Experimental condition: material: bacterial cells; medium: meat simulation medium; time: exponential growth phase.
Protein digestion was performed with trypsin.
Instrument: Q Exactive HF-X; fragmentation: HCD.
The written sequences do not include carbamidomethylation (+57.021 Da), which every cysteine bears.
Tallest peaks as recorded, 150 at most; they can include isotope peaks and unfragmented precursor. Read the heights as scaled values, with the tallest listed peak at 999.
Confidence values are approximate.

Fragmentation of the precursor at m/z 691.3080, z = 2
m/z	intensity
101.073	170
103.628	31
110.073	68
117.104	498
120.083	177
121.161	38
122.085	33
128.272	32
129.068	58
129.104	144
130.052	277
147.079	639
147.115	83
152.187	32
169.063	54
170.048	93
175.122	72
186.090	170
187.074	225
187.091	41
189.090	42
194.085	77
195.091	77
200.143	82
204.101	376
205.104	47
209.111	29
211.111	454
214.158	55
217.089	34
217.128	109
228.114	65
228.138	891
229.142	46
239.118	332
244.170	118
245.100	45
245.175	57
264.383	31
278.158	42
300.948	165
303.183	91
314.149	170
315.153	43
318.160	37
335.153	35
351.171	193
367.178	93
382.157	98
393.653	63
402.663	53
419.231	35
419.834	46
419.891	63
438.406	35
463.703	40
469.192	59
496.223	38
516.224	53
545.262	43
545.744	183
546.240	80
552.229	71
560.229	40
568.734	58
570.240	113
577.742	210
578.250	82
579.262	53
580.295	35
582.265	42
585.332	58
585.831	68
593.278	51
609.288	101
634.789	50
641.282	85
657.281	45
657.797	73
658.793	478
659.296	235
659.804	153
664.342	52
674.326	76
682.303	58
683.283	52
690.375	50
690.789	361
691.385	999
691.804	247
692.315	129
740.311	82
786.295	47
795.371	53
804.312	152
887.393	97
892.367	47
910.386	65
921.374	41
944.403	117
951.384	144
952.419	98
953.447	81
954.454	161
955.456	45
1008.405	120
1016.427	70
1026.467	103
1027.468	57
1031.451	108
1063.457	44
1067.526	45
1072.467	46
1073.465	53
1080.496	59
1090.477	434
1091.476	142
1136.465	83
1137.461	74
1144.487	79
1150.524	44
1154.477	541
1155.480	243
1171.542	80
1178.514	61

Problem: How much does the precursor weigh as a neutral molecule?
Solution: 1380.601 Da; that is (m/z − 1.00728) times 2.

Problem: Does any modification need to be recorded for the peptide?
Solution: Yes. Mods: oxidation on M4 and oxidation on M9.

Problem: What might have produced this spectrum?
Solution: VQPM[Oxidation]HSTSM[Oxidation]FGQ 0.99

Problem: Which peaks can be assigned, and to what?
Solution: {"101.07": "imm(Q)", "110.07": "imm(H)", "120.08": "imm(F)", "129.07": "y1-H2O+", "130.05": "y1-NH3+", "147.08": "y1+", "186.09": "y2-H2O+", "187.07": "y2-NH3+", "187.09": "y2-H2O+ isotope", "200.14": "a2+", "204.10": "y2+", "205.10": "y2+ isotope", "211.11": "b2-NH3+", "228.14": "b2+", "229.14": "b2+ isotope", "351.17": "y3+", "469.19": "internal PM[Oxidation]HS", "516.22": "b9++", "545.74": "y10-CH4SO++", "568.73": "y10-H2O++", "570.24": "internal PM[Oxidation]HST", "577.74": "y10++", "609.29": "b5+", "682.30": "p-H2O++", "892.37": "y8-H2O+", "910.39": "y8+", "1031.45": "b9+", "1090.48": "y10-CH4SO+", "1091.48": "y10-CH4SO+ isotope", "1136.47": "y10-H2O+", "1137.46": "y10-H2O+ isotope", "1150.52": "a10+", "1154.48": "y10+", "1155.48": "y10+ isotope", "1171.54": "b11-CH4SO+", "1178.51": "b10+"}

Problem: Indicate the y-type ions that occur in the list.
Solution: y1, y2, y3, y8 and y10.

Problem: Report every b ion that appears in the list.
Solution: b2, b5, b9 and b10.

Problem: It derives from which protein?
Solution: Ferredoxin--NADP reductase (CNY62_07460, A0A1D2KG41, Brochothrix thermosphacta), residues 328 to 339 (other genes whose proteins hold it: 1).

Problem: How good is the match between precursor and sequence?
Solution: +15.4 ppm, based on a calculated m/z of 691.2974.